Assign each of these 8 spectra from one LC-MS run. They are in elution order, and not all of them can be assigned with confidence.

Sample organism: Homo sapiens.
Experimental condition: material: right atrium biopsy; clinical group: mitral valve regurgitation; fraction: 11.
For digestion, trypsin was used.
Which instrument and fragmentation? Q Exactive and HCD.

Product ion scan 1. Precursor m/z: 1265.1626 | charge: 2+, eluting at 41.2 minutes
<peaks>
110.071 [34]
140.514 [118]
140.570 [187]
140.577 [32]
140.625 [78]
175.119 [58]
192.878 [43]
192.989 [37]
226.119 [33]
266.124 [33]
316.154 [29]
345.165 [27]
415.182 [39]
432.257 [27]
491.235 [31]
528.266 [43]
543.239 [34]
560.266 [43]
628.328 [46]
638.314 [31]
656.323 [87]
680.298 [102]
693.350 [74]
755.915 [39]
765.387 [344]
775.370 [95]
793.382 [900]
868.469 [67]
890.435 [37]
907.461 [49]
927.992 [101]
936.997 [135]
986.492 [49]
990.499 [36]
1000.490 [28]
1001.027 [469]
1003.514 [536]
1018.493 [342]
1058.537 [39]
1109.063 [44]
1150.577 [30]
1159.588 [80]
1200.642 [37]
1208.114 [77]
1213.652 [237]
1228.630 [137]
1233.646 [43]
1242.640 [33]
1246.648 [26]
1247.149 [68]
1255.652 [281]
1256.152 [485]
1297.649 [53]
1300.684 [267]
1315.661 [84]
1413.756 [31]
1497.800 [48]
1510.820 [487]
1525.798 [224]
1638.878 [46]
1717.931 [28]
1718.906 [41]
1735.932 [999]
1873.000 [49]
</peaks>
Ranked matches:
- LPTTDGAHPQPISPIPGGVSSSGLSR picked at isotope +1 0.99
Chemical formula: C109H178N32O37 | Matched intensity: 88% | From protein: Endothelial cell-selective adhesion molecule (ESAM, Q96AP7) | Residues whose order the peaks leave open: G6-A7, P14-I15, P16-V19, G23-S25
Ion assignments: 175.119 [y1], 432.257 [y4], 693.350 [y7], 1003.514 [y11], 1213.652 [y13], 1300.684 [y14], 1413.756 [y15], 1510.820 [y16], 755.915 [y16²⁺], 1638.878 [y17], 1735.932 [y18], 868.469 [y18²⁺], 1873.000 [y19], 936.997 [y19²⁺], 1001.027 [y21²⁺], 1058.537 [y22²⁺], 1109.063 [y23²⁺], 1159.588 [y24²⁺], 1208.114 [y25²⁺], 528.266 [b5], 656.323 [b7], 793.382 [b8], 890.435 [b9], 1018.493 [b10], 1228.630 [b12], 1315.661 [b13], 1525.798 [b15], 986.492 [y11-NH3], 1717.931 [y18-H2O], 927.992 [y19-H2O²⁺], 1150.577 [y24-H2O²⁺], 638.314 [b7-H2O], 775.370 [b8-H2O], 1000.490 [b10-H2O], 1297.649 [b13-H2O], 628.328 [a7], 765.387 [a8], 990.499 [a10], 1200.642 [a12], 1497.800 [a15], 1255.652 [prec-H2O²⁺], 1256.152 [prec-NH3²⁺], 226.119 [internal PQ], 266.124 [internal GAH], 415.182 [internal PTTD], 543.239 [internal PTTDGA], 110.071 [imm H]

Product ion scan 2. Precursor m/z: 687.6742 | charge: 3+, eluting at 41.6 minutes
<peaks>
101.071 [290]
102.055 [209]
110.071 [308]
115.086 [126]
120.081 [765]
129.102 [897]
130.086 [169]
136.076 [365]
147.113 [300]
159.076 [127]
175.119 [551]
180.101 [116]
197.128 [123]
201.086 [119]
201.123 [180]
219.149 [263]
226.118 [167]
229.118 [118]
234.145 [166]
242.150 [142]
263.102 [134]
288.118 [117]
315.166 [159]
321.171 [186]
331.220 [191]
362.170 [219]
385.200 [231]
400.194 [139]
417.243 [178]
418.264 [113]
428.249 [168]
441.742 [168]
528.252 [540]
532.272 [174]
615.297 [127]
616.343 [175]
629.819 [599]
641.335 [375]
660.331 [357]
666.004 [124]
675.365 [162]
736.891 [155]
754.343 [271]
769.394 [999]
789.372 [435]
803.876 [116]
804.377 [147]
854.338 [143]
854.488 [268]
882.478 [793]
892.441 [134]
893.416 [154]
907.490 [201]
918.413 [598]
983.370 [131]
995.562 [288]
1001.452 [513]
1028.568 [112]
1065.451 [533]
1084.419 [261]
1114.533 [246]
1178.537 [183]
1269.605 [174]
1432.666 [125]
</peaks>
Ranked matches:
- RQDQLQLLM(ox)EEQDLER picked at isotope +1 0.99
Chemical formula: C84H142N26O32S | Matched intensity: 49% | From protein: EH domain-binding protein 1-like protein 1 (EHBP1L1, Q8N3D4) | Residues whose order the peaks leave open: R1-D3, L14-E15
Ion assignments: 175.119 [y1], 417.243 [y3], 532.272 [y4], 660.331 [y5], 789.372 [y6], 918.413 [y7], 1065.451 [y8], 1178.537 [y9], 400.194 [b3], 528.252 [b4], 641.335 [b5], 321.171 [b5²⁺], 769.394 [b6], 385.200 [b6²⁺], 882.478 [b7], 441.742 [b7²⁺], 995.562 [b8], 1001.452 [y8-CH4SO], 1114.533 [y9-CH4SO], 854.488 [a7], 666.004 [prec-CH4SO³⁺], 101.071 [imm Q], 102.055 [imm E]

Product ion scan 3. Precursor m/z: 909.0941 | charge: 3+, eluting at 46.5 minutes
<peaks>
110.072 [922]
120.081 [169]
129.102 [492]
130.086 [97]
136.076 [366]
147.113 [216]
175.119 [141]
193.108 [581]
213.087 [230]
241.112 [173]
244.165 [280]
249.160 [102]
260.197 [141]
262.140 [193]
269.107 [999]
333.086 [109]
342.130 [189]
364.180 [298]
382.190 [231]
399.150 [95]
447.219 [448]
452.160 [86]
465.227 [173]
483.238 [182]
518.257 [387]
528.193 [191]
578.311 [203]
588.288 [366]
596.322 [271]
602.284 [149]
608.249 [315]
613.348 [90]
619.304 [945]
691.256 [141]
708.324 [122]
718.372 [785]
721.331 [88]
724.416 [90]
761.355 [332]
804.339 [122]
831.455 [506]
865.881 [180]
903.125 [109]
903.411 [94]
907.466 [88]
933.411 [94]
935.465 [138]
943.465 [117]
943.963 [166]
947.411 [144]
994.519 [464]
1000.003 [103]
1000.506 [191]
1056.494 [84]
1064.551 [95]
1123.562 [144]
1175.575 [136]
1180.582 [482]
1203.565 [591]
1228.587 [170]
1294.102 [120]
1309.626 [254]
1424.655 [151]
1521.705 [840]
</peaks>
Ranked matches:
- HMLTIKDC(cam)GFPDEGEYIVTAGQDK picked at isotope +1 0.99
Chemical formula: C118H182N30O40S2 | Matched intensity: 79% | From protein: Titin (TTN, Q8WZ42) | Residues whose order the peaks leave open: D7-G9, G21-Q22
Ion assignments: 147.113 [y1], 262.140 [y2], 447.219 [y4], 518.257 [y5], 619.304 [y6], 718.372 [y7], 831.455 [y8], 994.519 [y9], 1123.562 [y10], 1180.582 [y11], 1309.626 [y12], 1424.655 [y13], 1521.705 [y14], 761.355 [y14²⁺], 1228.587 [y22²⁺], 1294.102 [y23²⁺], 269.107 [b2], 382.190 [b3], 483.238 [b4], 596.322 [b5], 724.416 [b6], 1056.494 [b9], 1203.565 [b10], 602.284 [b10²⁺], 708.324 [b12²⁺], 865.881 [b15²⁺], 947.411 [b16²⁺], 129.102 [y1-H2O], 130.086 [y1-NH3], 364.180 [b3-H2O], 465.227 [b4-H2O], 578.311 [b5-H2O], 241.112 [a2], 1175.575 [a10], 213.087 [internal PD], 333.086 [internal DC(cam)G], 342.130 [internal PDE], 399.150 [internal PDEG], 528.193 [internal PDEGE], 691.256 [internal PDEGEY], 110.072 [imm H], 120.081 [imm F], 136.076 [imm Y]

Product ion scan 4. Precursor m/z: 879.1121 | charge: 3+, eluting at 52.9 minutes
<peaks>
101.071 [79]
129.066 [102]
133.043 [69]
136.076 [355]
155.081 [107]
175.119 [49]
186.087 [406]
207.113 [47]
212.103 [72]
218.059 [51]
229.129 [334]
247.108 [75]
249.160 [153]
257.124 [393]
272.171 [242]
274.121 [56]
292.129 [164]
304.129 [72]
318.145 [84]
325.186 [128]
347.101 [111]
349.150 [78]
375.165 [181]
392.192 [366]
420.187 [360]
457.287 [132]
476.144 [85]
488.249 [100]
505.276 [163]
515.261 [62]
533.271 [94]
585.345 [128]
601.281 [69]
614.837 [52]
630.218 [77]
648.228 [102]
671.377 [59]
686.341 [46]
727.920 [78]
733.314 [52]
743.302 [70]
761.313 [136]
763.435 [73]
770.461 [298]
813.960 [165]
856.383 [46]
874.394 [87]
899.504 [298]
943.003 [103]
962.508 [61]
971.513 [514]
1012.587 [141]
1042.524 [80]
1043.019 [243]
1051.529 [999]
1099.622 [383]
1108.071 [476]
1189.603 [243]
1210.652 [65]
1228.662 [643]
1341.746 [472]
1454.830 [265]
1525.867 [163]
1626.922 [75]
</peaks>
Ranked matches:
- GAGAYIC(cam)GEETALIESIEGKQGKPR picked at isotope +1 0.99
Chemical formula: C112H184N32O39S | Matched intensity: 85% | From protein: NADH dehydrogenase [ubiquinone] flavoprotein 1, mitochondrial (NDUFV1, P49821) | Residues whose order the peaks leave open: G1-A2, G19-K20, G22-K23
Ion assignments: 175.119 [y1], 272.171 [y2], 457.287 [y4], 585.345 [y5], 770.461 [y7], 899.504 [y8], 1012.587 [y9], 1099.622 [y10], 1228.662 [y11], 614.837 [y11²⁺], 1341.746 [y12], 671.377 [y12²⁺], 1454.830 [y13], 727.920 [y13²⁺], 1525.867 [y14], 763.435 [y14²⁺], 1626.922 [y15], 813.960 [y15²⁺], 943.003 [y17²⁺], 971.513 [y18²⁺], 1051.529 [y19²⁺], 1108.071 [y20²⁺], 1189.603 [y21²⁺], 129.066 [b2], 186.087 [b3], 257.124 [b4], 420.187 [b5], 533.271 [b6], 1210.652 [y11-H2O], 962.508 [y18-H2O²⁺], 1042.524 [y19-H2O²⁺], 1043.019 [y19-NH3²⁺], 515.261 [b6-H2O], 101.071 [a2], 229.129 [a4], 392.192 [a5], 505.276 [a6], 218.059 [internal C(cam)G], 274.121 [internal IC(cam)], 292.129 [internal GAY], 347.101 [internal C(cam)GE], 476.144 [internal C(cam)GEE], 133.043 [imm C(cam)], 136.076 [imm Y]

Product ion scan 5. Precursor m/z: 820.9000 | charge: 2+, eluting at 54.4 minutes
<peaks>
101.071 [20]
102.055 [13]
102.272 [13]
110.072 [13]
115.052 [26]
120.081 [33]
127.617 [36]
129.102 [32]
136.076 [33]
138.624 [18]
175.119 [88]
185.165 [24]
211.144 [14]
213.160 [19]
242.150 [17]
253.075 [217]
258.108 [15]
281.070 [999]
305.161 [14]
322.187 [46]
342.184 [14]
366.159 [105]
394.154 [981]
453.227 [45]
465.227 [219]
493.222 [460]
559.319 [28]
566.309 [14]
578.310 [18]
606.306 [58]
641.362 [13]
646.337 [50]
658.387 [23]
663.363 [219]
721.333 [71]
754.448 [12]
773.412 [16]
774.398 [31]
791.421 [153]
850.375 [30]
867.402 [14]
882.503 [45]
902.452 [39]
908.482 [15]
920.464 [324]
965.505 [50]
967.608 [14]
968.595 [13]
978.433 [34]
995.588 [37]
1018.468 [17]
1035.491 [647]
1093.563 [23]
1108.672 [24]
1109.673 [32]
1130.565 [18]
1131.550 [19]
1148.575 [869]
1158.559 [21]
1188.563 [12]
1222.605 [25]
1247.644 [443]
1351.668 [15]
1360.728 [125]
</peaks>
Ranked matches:
- C(pyrocam)HLVIDEQPLMFR 0.75
Ion assignments: 175.119 [y1], 322.187 [y2], 453.227 [y3], 566.309 [y4], 663.363 [y5], 791.421 [y6], 920.464 [y7], 1035.491 [y8], 1148.575 [y9], 1247.644 [y10], 1360.728 [y11], 281.070 [b2], 394.154 [b3], 493.222 [b4], 606.306 [b5], 721.333 [b6], 850.375 [b7], 978.433 [b8], 1188.563 [b10], 305.161 [y2-NH3], 646.337 [y5-NH3], 774.398 [y6-NH3], 902.452 [y7-H2O], 1018.468 [y8-NH3], 1130.565 [y9-H2O], 1131.550 [y9-NH3], 253.075 [a2], 366.159 [a3], 465.227 [a4], 578.310 [a5], 185.165 [internal LV-CO], 211.144 [internal PL], 213.160 [internal LV], 258.108 [internal EQ], 342.184 [internal PLM], 101.071 [imm Q], 102.055 [imm E], 110.072 [imm H], 120.081 [imm F]

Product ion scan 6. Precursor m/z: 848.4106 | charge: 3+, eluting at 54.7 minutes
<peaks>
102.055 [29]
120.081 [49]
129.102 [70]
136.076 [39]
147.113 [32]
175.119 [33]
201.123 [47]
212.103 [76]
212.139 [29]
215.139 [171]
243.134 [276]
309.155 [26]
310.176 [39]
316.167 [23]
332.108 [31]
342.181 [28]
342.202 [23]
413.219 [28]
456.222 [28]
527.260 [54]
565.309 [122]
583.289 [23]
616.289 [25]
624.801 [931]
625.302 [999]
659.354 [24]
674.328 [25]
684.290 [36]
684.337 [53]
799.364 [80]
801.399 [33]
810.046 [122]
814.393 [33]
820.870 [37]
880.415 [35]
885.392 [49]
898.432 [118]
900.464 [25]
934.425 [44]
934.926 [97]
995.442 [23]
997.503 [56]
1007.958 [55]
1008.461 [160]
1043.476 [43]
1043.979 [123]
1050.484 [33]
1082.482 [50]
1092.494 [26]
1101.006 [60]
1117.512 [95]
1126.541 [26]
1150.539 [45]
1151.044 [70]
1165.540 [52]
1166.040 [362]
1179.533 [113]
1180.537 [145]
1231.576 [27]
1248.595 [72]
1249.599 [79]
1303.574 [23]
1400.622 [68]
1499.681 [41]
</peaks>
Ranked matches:
- LEVTDDLEKVC(cam)NEVVDTC(cam)LYK picked at isotope +1 0.99
Chemical formula: C108H176N26O40S2 | Matched intensity: 25% | From protein: Protein phosphatase 1A (PPM1A, P35813) | Residues whose order the peaks leave open: L1-E2, D5-E8, C11-N12, C18-L19
Ion assignments: 147.113 [y1], 310.176 [y2], 583.289 [y4], 684.337 [y5], 799.364 [y6], 898.432 [y7], 997.503 [y8], 1126.541 [y9], 1400.622 [y11], 1499.681 [y12], 814.393 [y13²⁺], 1050.484 [y17²⁺], 1101.006 [y18²⁺], 1150.539 [y19²⁺], 243.134 [b2], 342.202 [b3], 129.102 [y1-H2O], 880.415 [y7-H2O], 1092.494 [y18-NH3²⁺], 215.139 [a2], 332.108 [internal TDD], 102.055 [imm E], 136.076 [imm Y], 1151.044 [y19²⁺ M+1]

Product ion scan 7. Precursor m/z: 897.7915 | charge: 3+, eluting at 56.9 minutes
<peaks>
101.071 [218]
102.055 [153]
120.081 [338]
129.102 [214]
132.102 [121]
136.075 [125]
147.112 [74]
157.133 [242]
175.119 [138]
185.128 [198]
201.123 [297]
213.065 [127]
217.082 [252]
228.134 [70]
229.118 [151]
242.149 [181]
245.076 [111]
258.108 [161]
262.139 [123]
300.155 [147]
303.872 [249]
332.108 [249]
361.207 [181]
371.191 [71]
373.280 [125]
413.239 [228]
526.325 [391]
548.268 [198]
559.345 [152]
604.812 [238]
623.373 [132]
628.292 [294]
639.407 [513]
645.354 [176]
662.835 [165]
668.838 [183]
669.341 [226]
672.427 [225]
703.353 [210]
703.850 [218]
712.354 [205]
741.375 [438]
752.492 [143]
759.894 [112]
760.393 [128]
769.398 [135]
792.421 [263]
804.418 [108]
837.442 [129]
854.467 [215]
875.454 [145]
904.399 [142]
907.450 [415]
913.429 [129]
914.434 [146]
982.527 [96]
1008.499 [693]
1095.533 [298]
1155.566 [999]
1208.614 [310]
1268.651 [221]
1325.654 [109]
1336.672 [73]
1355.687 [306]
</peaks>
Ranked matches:
- LKHELTDEELQSLFTN(deam)FANVVDK 0.99
Chemical formula: C120H187N29O41 | Error: +3.2 ppm | Matched intensity: 57% | From protein: Afamin (AFM, P43652) | Residues whose order the peaks leave open: L1-D7, A18-V20
Ion assignments: 147.112 [y1], 262.139 [y2], 361.207 [y3], 645.354 [y6], 792.421 [y7], 907.450 [y8], 1008.499 [y9], 1155.566 [y10], 1268.651 [y11], 1355.687 [y12], 837.442 [b7], 1095.533 [b9], 548.268 [b9²⁺], 1208.614 [b10], 604.812 [b10²⁺], 1336.672 [b11], 668.838 [b11²⁺], 712.354 [b12²⁺], 129.102 [y1-H2O], 669.341 [y12-H2O²⁺], 703.353 [b12-H2O²⁺], 759.894 [b13-H2O²⁺], 201.123 [internal SL], 217.082 [internal TD], 242.149 [internal LQ], 245.076 [internal DE], 371.191 [internal ELQ], 101.071 [imm Q], 102.055 [imm E], 120.081 [imm F], 703.850 [b12-H2O²⁺ M+1], 760.393 [b13-H2O²⁺ M+1]

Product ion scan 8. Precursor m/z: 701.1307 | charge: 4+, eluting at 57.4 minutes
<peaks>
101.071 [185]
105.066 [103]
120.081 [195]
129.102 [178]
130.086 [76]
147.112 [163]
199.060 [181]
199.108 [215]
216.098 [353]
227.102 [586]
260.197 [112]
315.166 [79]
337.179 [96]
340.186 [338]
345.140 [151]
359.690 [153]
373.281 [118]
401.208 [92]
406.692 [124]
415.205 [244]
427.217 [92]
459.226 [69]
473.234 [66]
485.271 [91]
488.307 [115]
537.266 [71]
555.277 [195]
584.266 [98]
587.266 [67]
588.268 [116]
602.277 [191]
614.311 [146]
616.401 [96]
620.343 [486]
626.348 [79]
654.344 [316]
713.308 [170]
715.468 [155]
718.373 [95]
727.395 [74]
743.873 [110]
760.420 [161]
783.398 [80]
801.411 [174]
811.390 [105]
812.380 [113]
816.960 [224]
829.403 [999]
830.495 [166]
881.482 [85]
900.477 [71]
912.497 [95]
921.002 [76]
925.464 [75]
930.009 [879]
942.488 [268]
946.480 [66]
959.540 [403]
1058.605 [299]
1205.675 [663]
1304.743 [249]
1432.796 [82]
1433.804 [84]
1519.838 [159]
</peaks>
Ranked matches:
- SQEKEVQIPELSQVFVEDVKDILK picked at isotope +1 0.99
Chemical formula: C125H206N30O42 | Matched intensity: 84% | From protein: Dystonin (DST, Q03001) | Residues whose order the peaks leave open: S1-Q2, V6-Q7
Ion assignments: 147.112 [y1], 260.197 [y2], 373.281 [y3], 488.307 [y4], 616.401 [y5], 715.468 [y6], 830.495 [y7], 959.540 [y8], 1058.605 [y9], 1205.675 [y10], 1304.743 [y11], 1432.796 [y12], 1519.838 [y13], 760.420 [y13²⁺], 816.960 [y14²⁺], 881.482 [y15²⁺], 930.009 [y16²⁺], 620.343 [y16³⁺], 216.098 [b2], 345.140 [b3], 473.234 [b4], 602.277 [b5], 829.403 [b7], 415.205 [b7²⁺], 942.488 [b8], 129.102 [y1-H2O], 130.086 [y1-NH3], 921.002 [y16-H2O²⁺], 584.266 [b5-H2O], 811.390 [b7-H2O], 812.380 [b7-NH3], 406.692 [b7-NH3²⁺], 925.464 [b8-NH3], 801.411 [a7], 199.108 [internal PE-CO], 227.102 [internal PE], 315.166 [internal SQV], 340.186 [internal IPE], 427.217 [internal PELS], 485.271 [internal KEVQ], 555.277 [internal PELSQ], 654.344 [internal PELSQV], 101.071 [imm Q], 120.081 [imm F], 1433.804 [y12 M+1]